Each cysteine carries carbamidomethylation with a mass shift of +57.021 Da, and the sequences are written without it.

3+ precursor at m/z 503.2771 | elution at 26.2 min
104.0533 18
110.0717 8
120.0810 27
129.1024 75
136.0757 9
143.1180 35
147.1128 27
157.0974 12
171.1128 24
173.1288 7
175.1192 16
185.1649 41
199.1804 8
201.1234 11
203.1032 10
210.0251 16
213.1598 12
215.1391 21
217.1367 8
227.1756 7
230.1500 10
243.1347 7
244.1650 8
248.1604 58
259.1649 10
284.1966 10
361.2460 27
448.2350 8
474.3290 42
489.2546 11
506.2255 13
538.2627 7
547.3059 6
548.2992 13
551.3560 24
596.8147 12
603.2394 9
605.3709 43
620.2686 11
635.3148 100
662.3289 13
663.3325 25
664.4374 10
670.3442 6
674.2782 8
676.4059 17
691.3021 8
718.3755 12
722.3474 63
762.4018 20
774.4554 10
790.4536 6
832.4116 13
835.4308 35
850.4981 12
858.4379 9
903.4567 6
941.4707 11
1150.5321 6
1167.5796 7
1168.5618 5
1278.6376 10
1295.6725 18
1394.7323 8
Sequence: LVKDFDNAMLITK
Confidence: confident
Mods: none
Formula: C68H114N16O20S
Precursor mass error: -1.4 ppm
Taxon: Acanthamoeba castellanii
Neutral mass: 1506.809 Da
Matched peaks: M immonium = 104.0533 | F immonium = 120.0810 | y1-H2O = 129.1024 | y1 = 147.1128 | a2 = 185.1649 | b2 = 213.1598 | y2-H2O = 230.1500 | y2 = 248.1604 | y3 = 361.2460 | y4 = 474.3290 | int(KDFD) = 506.2255 | y5 = 605.3709 | y6 = 676.4059 | b6 = 718.3755 | y7 = 790.4536 | b7 = 832.4116 | b8 = 903.4567 | y10-NH3 = 1150.5321 | y10 = 1167.5796 | y11-NH3 = 1278.6376 | y11 = 1295.6725 | y12 = 1394.7323

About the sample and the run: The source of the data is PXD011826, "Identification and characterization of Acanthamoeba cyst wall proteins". The biological material was derived from Acanthamoeba castellanii str. Neff. Sample details: strain: Neff; material: purified mature cyst walls. Proteins were cut into peptides with trypsin.